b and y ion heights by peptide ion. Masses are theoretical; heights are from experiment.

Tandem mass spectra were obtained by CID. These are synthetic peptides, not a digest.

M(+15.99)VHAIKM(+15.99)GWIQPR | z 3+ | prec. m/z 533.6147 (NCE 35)
272.172 13 y2
384.170 13 b3
400.230 13 y3
455.207 13 b4
516.276 53 y8²⁺
568.291 27 b5
572.818 20 y9²⁺
600.307 7 b10²⁺
608.337 40 y10²⁺
676.866 100 y11²⁺
696.386 20 b6
699.394 13 y5
726.401 7 y12²⁺
756.415 27 y6

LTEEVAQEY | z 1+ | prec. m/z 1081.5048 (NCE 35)
439.182 3 y3
473.224 4 b4
510.219 5 y4
572.293 15 b5
609.288 8 y5
643.330 17 b6
738.330 3 y6
771.388 38 b7
867.373 5 y7
900.431 100 b8

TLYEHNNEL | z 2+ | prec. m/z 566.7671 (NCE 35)
215.139 18 b2
261.145 1 y2
378.202 3 b3
436.698 3 b7²⁺
459.701 12 y7²⁺
489.230 2 y4
501.220 100 b8²⁺
507.245 3 b4
516.243 2 y8²⁺
626.289 4 y5
644.304 2 b5
755.332 7 y6
758.347 2 b6
872.390 8 b7
918.395 55 y7
1001.432 13 b8

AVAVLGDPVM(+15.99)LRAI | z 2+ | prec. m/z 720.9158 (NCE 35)
242.150 5 b3
341.218 12 b4
359.240 8 y3
454.302 17 b5
465.758 3 y8²⁺
472.324 9 y4
494.268 3 y9²⁺
511.324 8 b6
550.810 8 y10²⁺
600.344 17 y11²⁺
619.360 14 y5
619.850 47 b12²⁺
626.351 53 b7
635.863 100 y12²⁺
655.368 27 b13²⁺
685.397 21 y13²⁺
815.481 24 y7
822.472 5 b9
930.508 14 y8
969.507 9 b10
987.529 56 y9
1082.591 12 b11
1100.613 18 y10
1238.693 23 b12
1270.719 6 y12

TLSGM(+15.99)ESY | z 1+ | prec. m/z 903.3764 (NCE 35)
269.113 2 y2
359.193 1 b4
398.156 6 y3
506.228 11 b5
545.191 12 y4
602.213 18 y5
635.271 41 b6
689.245 100 y6
722.303 53 b7
802.329 4 y7

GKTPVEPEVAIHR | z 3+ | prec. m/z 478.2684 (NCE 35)
175.119 8 y1
186.124 28 b2
213.135 3 y3²⁺
242.150 6 b5²⁺
248.653 9 y4²⁺
287.171 11 b3
298.187 20 y5²⁺
306.671 2 b6²⁺
312.178 13 y2
355.198 2 b7²⁺
384.224 6 b4
411.235 80 y7²⁺
419.719 6 b8²⁺
425.262 28 y3
469.253 25 b9²⁺
496.299 46 y4
504.772 4 b10²⁺
525.291 4 y9²⁺
561.314 2 b11²⁺
573.817 100 y10²⁺
595.367 26 y5
612.335 8 b6
624.341 87 y11²⁺
629.843 5 b12²⁺
709.388 1 b7
724.410 4 y6
821.463 25 y7
838.430 7 b8
937.499 2 b9
950.505 6 y8

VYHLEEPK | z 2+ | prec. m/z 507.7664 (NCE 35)
147.113 1 y1
244.166 29 y2
263.139 5 b2
373.208 4 y3
376.701 100 y6²⁺
400.198 25 b3
434.714 1 b7²⁺
458.232 21 y7²⁺
502.251 4 y4
615.335 28 y5
642.325 8 b5
752.394 34 y6
771.367 36 b6
868.420 3 b7
915.457 2 y7